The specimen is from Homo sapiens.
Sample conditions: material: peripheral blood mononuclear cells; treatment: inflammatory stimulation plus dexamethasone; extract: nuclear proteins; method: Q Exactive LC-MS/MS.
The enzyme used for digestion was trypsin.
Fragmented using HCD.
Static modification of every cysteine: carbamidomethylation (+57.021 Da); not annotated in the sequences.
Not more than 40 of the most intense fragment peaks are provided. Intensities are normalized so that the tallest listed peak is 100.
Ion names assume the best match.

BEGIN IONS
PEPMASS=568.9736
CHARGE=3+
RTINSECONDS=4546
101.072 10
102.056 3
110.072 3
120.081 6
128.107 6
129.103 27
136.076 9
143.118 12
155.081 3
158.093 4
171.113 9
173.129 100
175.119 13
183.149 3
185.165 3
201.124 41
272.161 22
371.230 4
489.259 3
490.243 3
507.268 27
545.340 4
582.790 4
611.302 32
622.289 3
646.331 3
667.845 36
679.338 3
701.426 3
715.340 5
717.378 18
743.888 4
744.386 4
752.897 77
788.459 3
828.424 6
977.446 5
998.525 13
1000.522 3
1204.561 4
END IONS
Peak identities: {"175.119": "y1 +R", "507.268": "y4 +QGF", "622.289": "y5 +D", "582.790": "y10^2", "611.302": "y11^2 +G", "667.845": "y12^2 +I", "717.378": "y13^2 +V", "752.897": "y14^2 +A", "201.124": "b2 +TV", "272.161": "b3 +A", "371.230": "b4 +V", "158.093": "y1-NH3", "489.259": "y4-H2O", "490.243": "y4-NH3", "977.446": "y8-NH3", "1204.561": "y11-NH3", "743.888": "y14-H2O^2", "744.386": "y14-NH3^2", "173.129": "a2", "143.118": "int(VA-CO)", "171.113": "int(VA)", "101.072": "Q immonium", "102.056": "E immonium", "120.081": "F immonium"}
Putative IDs:
* TVAVIGGISREDQGFR, 0.99
Modified residues: none
Share of listed intensity explained: 82%
Neutral mass: 1703.899 Da